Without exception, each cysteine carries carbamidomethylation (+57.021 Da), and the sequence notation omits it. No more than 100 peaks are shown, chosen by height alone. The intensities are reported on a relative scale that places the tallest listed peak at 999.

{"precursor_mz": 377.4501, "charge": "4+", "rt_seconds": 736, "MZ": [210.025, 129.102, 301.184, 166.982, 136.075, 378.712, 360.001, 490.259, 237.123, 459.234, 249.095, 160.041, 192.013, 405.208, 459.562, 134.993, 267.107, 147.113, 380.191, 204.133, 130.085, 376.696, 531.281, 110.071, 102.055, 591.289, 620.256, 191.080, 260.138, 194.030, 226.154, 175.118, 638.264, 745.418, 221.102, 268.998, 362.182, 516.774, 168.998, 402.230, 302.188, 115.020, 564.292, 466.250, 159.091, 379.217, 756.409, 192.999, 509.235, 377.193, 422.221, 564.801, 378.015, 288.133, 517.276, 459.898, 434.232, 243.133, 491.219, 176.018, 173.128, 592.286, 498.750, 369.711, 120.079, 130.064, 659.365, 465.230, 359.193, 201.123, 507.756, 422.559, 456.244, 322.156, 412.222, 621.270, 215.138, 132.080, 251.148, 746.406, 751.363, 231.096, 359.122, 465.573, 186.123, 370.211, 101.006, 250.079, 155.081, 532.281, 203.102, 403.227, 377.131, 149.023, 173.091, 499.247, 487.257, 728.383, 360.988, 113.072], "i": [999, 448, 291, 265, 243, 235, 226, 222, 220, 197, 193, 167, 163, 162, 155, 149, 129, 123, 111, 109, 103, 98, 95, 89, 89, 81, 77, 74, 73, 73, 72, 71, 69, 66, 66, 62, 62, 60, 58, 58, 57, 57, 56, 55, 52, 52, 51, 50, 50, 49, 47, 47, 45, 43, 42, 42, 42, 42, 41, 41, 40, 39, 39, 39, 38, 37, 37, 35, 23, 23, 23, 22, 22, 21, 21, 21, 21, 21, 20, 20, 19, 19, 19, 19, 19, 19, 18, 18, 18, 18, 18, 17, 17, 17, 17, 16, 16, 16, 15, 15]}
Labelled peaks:
  147.113 y1
  204.133 y2
  301.184 y3
  531.281 y5
  659.365 y6
  756.409 y7
  507.756 y9(2+)
  564.292 y10(2+)
  422.221 y11(3+)
  465.230 y12(3+)
  243.133 b2
  380.191 b3
  751.363 b6
  129.102 y1-18
  130.085 y1-17
  186.123 y2-18
  412.222 y4-18
  369.711 y7-18(2+)
  434.232 y8-18(2+)
  498.750 y9-18(2+)
  362.182 b3-18
  215.138 a2
  102.055 imm(E)
  110.071 imm(H)
  302.188 y3 iso1
  370.211 y7-18(2+) iso1
  422.559 y11(3+) iso1
  499.247 y9-18(2+) iso1
  532.281 y5 iso1
Possible identities: {"IEHIEEPKTEPGK": 0.99}
Modified residues: none
Mass error: -0.8 ppm
Bond coverage: 10 of 12
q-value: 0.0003
Precursor neutral mass: 1505.771 Da
Stretches of unproven order: T9-E10

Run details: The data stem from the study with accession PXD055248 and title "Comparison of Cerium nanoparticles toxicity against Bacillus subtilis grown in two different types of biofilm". The analysed material came from Bacillus subtilis. Sample details: strain: NCIB3610. Digestion protease: trypsin. Measurements were performed with Q Exactive as the instrument.